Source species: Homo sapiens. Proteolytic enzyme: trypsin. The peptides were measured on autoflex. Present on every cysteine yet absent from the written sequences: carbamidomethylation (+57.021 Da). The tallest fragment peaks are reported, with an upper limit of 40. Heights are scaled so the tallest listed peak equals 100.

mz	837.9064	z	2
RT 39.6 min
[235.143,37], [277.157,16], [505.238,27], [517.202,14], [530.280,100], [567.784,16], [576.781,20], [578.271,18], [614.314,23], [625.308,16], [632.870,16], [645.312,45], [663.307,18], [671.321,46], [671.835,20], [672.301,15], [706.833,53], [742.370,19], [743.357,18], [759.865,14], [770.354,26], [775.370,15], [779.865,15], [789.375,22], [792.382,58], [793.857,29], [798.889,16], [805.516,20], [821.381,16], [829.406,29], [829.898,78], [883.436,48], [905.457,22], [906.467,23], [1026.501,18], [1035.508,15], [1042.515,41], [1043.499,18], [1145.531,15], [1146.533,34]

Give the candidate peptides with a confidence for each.
#1 VYANGQHLFDFAHR, confident

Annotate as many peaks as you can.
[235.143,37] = a2, [277.157,16] = n/a, [505.238,27] = b5, [517.202,14] = n/a, [530.280,100] = y4, [567.784,16] = n/a, [576.781,20] = y9-H2O²⁺, [578.271,18] = n/a, [614.314,23] = n/a, [625.308,16] = n/a, [632.870,16] = n/a, [645.312,45] = y5, [663.307,18] = n/a, [671.321,46] = y11²⁺, [671.835,20] = n/a, [672.301,15] = n/a, [706.833,53] = y12²⁺, [742.370,19] = n/a, [743.357,18] = n/a, [759.865,14] = n/a, [770.354,26] = b7, [775.370,15] = n/a, [779.865,15] = y13-NH3²⁺, [789.375,22] = n/a, [792.382,58] = y6, [793.857,29] = n/a, [798.889,16] = n/a, [805.516,20] = n/a, [821.381,16] = n/a, [829.406,29] = n/a, [829.898,78] = n/a, [883.436,48] = b8, [905.457,22] = y7, [906.467,23] = y7 13C, [1026.501,18] = n/a, [1035.508,15] = n/a, [1042.515,41] = y8, [1043.499,18] = n/a, [1145.531,15] = b10, [1146.533,34] = n/a

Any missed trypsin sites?
No missed cleavages.